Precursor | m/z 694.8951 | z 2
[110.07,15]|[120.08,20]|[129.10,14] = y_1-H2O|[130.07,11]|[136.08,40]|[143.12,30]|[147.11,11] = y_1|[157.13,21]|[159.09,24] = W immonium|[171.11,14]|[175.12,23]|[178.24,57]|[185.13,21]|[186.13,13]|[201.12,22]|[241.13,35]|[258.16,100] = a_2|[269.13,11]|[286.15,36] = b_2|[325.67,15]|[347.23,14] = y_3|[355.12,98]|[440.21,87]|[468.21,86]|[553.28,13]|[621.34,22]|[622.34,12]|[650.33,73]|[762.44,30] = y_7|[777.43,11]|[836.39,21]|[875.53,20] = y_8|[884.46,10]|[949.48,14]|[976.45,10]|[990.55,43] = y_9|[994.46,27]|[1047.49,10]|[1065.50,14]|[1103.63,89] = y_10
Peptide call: WVIDITNSISIK (confident, 99%)
Modifications: none | Backbone bonds with an ion: 6 of 11 | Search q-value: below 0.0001 | Measured neutral mass: 1387.776 Da

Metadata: Material from Moorella thermoacetica ATCC 39073 was analysed. Experimental condition: strain: ATCC 39073. The protein sample was treated with trypsin for digestion. Acquired on Orbitrap Fusion Lumos with HCD.